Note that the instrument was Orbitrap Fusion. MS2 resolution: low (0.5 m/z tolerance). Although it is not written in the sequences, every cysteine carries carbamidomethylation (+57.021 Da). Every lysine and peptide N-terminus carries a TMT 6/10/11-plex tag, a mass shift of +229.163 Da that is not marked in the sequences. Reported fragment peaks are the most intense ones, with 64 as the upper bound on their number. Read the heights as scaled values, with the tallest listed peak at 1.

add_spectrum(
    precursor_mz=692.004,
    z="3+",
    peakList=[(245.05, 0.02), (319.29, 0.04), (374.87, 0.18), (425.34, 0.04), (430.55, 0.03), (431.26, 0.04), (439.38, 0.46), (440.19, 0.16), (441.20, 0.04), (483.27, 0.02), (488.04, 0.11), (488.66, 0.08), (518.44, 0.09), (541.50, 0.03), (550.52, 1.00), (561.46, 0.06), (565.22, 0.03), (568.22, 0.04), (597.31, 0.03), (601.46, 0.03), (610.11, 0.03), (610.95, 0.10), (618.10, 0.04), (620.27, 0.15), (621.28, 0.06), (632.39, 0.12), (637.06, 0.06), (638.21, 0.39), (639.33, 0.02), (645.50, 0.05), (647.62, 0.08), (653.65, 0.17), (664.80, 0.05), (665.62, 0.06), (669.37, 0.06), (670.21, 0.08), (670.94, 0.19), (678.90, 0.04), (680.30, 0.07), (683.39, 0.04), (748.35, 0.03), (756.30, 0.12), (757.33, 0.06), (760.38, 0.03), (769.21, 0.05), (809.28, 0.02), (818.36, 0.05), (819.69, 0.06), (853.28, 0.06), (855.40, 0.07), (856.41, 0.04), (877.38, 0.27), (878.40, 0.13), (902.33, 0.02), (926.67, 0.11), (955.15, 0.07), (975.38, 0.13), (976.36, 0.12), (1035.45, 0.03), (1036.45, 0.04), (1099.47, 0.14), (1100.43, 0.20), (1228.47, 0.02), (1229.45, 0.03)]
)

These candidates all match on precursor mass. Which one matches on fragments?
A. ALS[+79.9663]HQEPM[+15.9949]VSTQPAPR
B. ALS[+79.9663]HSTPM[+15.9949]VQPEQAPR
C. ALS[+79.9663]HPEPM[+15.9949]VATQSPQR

Chosen: A (ALS[+79.9663]HQEPM[+15.9949]VSTQPAPR).

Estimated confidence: high
Assignments: 568.22 = y5, 669.37 = y6, 756.30 = y7, 855.40 = y8, 1099.47 = y10, 550.52 = y10(2+), 1228.47 = y11, 678.90 = y12(2+), 975.38 = b6, 483.27 = b3-98, 620.27 = b4-98, 748.35 = b5-98, 374.87 = b5-98(2+), 877.38 = b6-98, 439.38 = b6-98(2+), 561.46 = b8-98(2+), 610.95 = b9-98(2+), 488.04 = b7-98(2+) or b6(2+), 621.28 = b4-98 M+1, 757.33 = y7 M+1, 856.41 = y8 M+1, 878.40 = b6-98 M+1